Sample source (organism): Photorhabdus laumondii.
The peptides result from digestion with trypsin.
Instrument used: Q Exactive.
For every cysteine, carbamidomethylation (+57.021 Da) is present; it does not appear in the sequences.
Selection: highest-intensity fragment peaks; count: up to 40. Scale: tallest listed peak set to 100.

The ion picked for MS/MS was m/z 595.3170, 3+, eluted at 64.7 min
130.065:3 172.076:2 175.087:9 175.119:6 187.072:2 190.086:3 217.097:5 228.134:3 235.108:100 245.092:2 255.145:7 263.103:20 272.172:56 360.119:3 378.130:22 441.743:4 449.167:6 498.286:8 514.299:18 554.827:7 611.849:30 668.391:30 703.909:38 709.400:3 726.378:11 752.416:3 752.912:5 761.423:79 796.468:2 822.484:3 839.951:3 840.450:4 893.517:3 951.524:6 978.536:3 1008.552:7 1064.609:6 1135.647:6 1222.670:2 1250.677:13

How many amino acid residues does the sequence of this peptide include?
Residue count: 15.

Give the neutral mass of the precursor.
Neutral mass = 3 × (m/z − 1.00728) = 1782.929 Da.

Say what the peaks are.
y1 +R at 175.119, y2 +P at 272.172, y4 +LE at 514.299, y6 +PD at 726.378, y7++ +R at 441.743, y8++ +L at 498.286, y9++ +I at 554.827, y10++ +N at 611.849, y11++ +L at 668.391, y12++ +A at 703.909, y13++ +D at 761.423, b2 +DF at 263.103, b3 +D at 378.130, b4 +A at 449.167, y2-NH3 at 255.145, y8-NH3 at 978.536, y13-H2O++ at 752.416, y13-NH3++ at 752.912, b2-H2O at 245.092, b3-H2O at 360.119, a2 at 235.108, internal DA at 187.072, internal LN at 228.134

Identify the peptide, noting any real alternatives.
DFDALNILRPDLEPR
Match confidence: very high, 99%
Close rivals: none

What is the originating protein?
Cysteine--tRNA ligase (cysS, Q7N0S5), residues 99 to 113.

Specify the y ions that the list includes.
y1, y2, y4, y6, y7, y8, y9, y10, y11, y12 and y13.